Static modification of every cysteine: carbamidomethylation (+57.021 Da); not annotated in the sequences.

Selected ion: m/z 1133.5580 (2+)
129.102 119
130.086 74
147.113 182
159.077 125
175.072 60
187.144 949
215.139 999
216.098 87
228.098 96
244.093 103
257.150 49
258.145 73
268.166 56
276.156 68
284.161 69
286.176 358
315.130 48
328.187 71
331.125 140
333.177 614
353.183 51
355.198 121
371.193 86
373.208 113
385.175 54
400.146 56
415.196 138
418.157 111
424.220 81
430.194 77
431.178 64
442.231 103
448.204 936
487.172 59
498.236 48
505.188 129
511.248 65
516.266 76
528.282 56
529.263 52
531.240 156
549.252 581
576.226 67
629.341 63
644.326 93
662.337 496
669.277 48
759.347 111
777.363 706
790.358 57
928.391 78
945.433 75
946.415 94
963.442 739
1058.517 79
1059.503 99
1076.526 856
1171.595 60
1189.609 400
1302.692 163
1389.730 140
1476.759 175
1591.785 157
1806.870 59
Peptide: TLASSSQDSSLILWDLTN[Deamidated]GEK [99%]
Mods: deamidation on N18 | Elemental formula: C97H156N24O38 | Calculated monoisotopic mass: 2265.1012 Da | Precursor error: +0.1 ppm | Intensity explained: 90% | Bonds covered: 18 of 20 | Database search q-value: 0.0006 | Precursor neutral mass: 2265.101 Da | Residues whose order the peaks leave open: T1-L2, S6-Q7
Fragment assignments: y_1-H2O = 129.102, y_1-NH3 = 130.086, y_1 = 147.113, internal-AS = 159.077, internal-SS = 175.072, a_2 = 187.144, b_2 = 215.139, internal-SQ = 216.098, internal-QD = 244.093, y_2-H2O = 258.145, b_3-H2O = 268.166, y_2 = 276.156, b_3 = 286.176, internal-SQD = 331.125, y_3 = 333.177, b_4-H2O = 355.198, b_4 = 373.208, internal-LWD = 415.196, internal-SSQD = 418.157, y_4-H2O = 430.194, y_4-NH3 = 431.178, b_5-H2O = 442.231, y_4 = 448.204, internal-ILWD = 528.282, b_6-H2O = 529.263, y_5-H2O = 531.240, y_5 = 549.252, y_6-H2O = 644.326, y_6 = 662.337, y_7-H2O = 759.347, y_7 = 777.363, b_8 = 790.358, y_8-H2O = 945.433, b_10-H2O = 946.415, y_8 = 963.442, y_9-H2O = 1058.517, b_11-H2O = 1059.503, y_9 = 1076.526, y_10-H2O = 1171.595, y_10 = 1189.609, y_11 = 1302.692, y_12 = 1389.730, y_13 = 1476.759, y_14 = 1591.785, y_16 = 1806.870

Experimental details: The study covers Spodoptera frugiperda and Trichoplusia ni. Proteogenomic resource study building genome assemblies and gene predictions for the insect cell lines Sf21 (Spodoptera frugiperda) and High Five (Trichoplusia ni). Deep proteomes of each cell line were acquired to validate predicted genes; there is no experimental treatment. Sample details: strain: Sf21; material: cells; extract: tryptic peptides, high pH reversed-phase prefractionated; method: MaxQuant Andromeda peak list, HCD FTMS. Proteins were proteolysed with trypsin. Charge deconvolution was applied to those fragments whose charge was readable.